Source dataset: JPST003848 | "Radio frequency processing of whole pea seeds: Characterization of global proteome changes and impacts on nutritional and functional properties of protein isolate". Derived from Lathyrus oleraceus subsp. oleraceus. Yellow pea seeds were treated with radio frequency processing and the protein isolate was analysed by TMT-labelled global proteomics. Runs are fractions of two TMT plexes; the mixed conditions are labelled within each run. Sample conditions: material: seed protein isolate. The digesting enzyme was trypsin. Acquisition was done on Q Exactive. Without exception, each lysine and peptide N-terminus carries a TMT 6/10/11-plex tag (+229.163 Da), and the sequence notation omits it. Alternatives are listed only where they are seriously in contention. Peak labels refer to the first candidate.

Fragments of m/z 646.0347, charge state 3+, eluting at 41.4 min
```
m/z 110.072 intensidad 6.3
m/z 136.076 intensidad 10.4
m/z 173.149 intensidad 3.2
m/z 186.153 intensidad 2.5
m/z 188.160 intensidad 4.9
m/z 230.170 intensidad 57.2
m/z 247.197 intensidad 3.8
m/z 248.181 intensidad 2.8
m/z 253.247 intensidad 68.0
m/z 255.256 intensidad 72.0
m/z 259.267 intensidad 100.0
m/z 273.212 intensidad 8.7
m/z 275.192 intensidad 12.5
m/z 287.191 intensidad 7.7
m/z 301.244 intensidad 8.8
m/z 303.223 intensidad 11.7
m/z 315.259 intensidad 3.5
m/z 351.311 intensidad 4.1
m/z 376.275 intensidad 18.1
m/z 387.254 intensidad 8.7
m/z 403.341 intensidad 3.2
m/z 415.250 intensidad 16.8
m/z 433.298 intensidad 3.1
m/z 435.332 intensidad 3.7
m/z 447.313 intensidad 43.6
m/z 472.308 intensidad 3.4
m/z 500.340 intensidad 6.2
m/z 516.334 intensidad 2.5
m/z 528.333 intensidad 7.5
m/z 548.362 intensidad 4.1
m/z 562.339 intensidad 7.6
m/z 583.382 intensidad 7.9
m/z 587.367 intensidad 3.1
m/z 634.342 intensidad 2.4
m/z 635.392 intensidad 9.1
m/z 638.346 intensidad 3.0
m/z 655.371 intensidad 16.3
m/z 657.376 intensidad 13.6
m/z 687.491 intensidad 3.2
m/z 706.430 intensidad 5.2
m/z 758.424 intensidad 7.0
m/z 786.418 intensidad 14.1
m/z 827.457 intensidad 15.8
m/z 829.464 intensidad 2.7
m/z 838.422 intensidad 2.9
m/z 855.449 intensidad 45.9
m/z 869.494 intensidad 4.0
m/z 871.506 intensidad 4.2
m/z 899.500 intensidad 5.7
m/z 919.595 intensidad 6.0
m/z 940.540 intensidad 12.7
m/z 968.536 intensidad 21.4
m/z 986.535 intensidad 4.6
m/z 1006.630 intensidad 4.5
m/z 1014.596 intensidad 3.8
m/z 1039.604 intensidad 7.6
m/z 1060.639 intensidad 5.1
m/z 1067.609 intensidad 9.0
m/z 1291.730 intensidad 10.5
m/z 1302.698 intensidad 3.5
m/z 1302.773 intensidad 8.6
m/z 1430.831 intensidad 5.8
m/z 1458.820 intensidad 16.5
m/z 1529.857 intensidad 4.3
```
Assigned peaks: 376.275 y1, 447.313 y2, 548.362 y3, 635.392 y4, 706.430 y5, 869.494 y6, 655.371 b4, 855.449 b6, 968.536 b7, 1067.609 b8, 638.346 b4-NH3, 838.422 b6-NH3, 827.457 a6, 940.540 a7, 1039.604 a8, 136.076 immonium Y, 230.170 tag ion
Peptide candidates: {"RPGDAEIVYASTAK": "99%"}
Elemental formula: C80[13C]8H144N20[15N]2O26 | Intensity explained: 35% | Backbone bonds with an ion: 9 of 13 | Protein match: UDP-glucose 4-epimerase (KIW84_025439, A0A9D5BDK5) | Order not fixed by the main ion series: R1-D4, A5-E6